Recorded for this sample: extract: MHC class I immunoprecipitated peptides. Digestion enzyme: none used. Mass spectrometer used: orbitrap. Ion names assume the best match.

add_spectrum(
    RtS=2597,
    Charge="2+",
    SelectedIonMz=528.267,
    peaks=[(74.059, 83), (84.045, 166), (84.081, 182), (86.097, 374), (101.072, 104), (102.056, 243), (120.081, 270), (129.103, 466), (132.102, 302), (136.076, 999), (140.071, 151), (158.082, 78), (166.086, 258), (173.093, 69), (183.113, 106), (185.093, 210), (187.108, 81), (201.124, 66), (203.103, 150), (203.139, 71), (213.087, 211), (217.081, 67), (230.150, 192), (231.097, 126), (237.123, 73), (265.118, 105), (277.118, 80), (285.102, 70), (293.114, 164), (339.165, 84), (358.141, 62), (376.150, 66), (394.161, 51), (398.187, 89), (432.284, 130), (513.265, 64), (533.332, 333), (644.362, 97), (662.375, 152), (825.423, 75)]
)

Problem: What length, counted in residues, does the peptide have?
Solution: A total of 9 residues.

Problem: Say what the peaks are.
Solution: 132.102 = y1, 203.139 = y2, 432.284 = y4, 533.332 = y5, 662.375 = y6, 825.423 = y7, 231.097 = b2, 394.161 = b3, 644.362 = y6-H2O, 213.087 = b2-H2O, 376.150 = b3-H2O, 102.056 = a1, 203.103 = a2, 173.093 = int TA, 230.150 = int TK, 237.123 = int TY-CO, 265.118 = int TY, 293.114 = int YE, 74.059 = imm. T, 84.045 = imm. E-H2O, 84.081 = imm. K-NH3, 86.097 = imm. L/I, 136.076 = imm. Y

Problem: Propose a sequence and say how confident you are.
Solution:
- ETYETKTAL	99%

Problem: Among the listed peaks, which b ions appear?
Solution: b2 and b3.